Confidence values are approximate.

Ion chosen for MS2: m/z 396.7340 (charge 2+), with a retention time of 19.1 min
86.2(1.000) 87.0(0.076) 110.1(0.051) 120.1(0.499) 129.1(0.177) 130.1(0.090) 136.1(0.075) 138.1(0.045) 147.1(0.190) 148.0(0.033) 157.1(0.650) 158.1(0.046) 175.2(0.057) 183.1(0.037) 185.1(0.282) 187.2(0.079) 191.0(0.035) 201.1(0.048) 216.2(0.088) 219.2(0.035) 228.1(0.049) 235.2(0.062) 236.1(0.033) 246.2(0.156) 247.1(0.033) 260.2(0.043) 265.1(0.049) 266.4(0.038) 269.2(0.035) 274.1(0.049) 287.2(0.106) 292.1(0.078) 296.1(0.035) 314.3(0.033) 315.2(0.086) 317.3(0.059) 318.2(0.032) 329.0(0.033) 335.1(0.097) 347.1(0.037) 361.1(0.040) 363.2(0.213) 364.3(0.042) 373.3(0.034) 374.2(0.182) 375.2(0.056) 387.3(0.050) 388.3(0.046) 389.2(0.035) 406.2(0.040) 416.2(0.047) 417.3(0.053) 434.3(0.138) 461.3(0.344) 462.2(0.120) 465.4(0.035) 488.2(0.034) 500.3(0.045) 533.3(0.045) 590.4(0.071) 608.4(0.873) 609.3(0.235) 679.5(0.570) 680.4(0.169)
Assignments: 147.1 = y1+ | 246.2 = y2+ | 317.3 = y3+ | 374.2 = y4+ | 461.3 = y5+ | 608.4 = y6+ | 679.5 = y7+ | 185.1 = b2+ | 129.1 = y1-H2O+ | 228.1 = y2-H2O+ | 590.4 = y6-H2O+ | 314.3 = b3-H2O+ | 315.2 = b3-NH3+ | 157.1 = a2+ | 120.1 = immonium F | 375.2 = y4+ isotope | 462.2 = y5+ isotope | 609.3 = y6+ isotope | 680.4 = y7+ isotope
Peptide: LAFSGAVK, probability 0.99
Elemental formula: C37H61N9O10; Calculated monoisotopic mass: 791.4541 Da; Precursor error: -0.9 ppm; Bond coverage: 7 of 7; Protein: Na-Ca exchanger/integrin-beta4 (Ccel_2489, B8I652); Protein positions: 472-479; Species: Ruminiclostridium cellulolyticum

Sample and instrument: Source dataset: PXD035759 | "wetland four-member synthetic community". Recorded for this sample: organism: Ruminiclostridium cellulolyticum + Desulfovibrio vulgaris + Methanospirillum hungatei + Methanosaeta concilii; strain: H10 + Hildenborough + JF-1 + GP6; material: cells (quad-culture cell pellet); medium: modified VM medium with 10 g/L cellulose. Cleaved with trypsin. Data were collected with HCD fragmentation on LTQ Orbitrap Elite. Fragment m/z values are accurate only to about 0.5.